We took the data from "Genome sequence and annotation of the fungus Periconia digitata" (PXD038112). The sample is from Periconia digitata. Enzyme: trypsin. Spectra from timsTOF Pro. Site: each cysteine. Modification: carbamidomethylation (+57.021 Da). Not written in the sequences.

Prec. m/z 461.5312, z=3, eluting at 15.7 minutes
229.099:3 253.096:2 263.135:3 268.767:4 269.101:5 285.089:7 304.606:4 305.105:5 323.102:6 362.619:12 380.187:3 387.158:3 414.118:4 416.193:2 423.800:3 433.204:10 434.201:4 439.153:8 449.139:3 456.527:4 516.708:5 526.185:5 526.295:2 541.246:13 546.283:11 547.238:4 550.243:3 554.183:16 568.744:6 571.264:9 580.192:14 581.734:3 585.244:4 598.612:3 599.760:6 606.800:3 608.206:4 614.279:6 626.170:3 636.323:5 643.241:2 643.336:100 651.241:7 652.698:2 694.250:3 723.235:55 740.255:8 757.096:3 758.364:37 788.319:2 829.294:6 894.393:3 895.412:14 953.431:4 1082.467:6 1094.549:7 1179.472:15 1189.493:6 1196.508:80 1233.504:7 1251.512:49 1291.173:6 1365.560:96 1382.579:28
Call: WDEGHDPIEER
Match confidence: 0.99
PTMs: none | Chemical formula: C59H83N17O22 | Monoisotopic mass: 1381.5899 Da | Mass error: -13.1 ppm | Explained intensity: 42% | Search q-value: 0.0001 | Neutral mass: 1381.572 Da | Residues the ladder does not order: E3-G4, E9-R11
Matched peaks:
229.099 3 n/a
253.096 2 n/a
263.135 3 n/a
268.767 4 n/a
269.101 5 n/a
285.089 7 n/a
304.606 4 n/a
305.105 5 n/a
323.102 6 n/a
362.619 12 n/a
380.187 3 n/a
387.158 3 n/a
414.118 4 n/a
416.193 2 n/a
423.800 3 n/a
433.204 10 y3
434.201 4 n/a
439.153 8 DEGH internal
449.139 3 n/a
456.527 4 n/a
516.708 5 n/a
526.185 5 n/a
526.295 2 n/a
541.246 13 y9++
546.283 11 y4
547.238 4 n/a
550.243 3 n/a
554.183 16 n/a
568.744 6 n/a
571.264 9 n/a
580.192 14 n/a
581.734 3 n/a
585.244 4 n/a
598.612 3 n/a
599.760 6 n/a
606.800 3 n/a
608.206 4 n/a
614.279 6 n/a
626.170 3 n/a
636.323 5 n/a
643.241 2 n/a
643.336 100 y5
651.241 7 n/a
652.698 2 n/a
694.250 3 n/a
723.235 55 n/a
740.255 8 b6
757.096 3 n/a
758.364 37 y6
788.319 2 n/a
829.294 6 n/a
894.393 3 n/a
895.412 14 y7
953.431 4 n/a
1082.467 6 n/a
1094.549 7 n/a
1179.472 15 y10-NH3
1189.493 6 n/a
1196.508 80 y10
1233.504 7 n/a
1251.512 49 n/a
1291.173 6 n/a
1365.560 96 n/a
1382.579 28 parent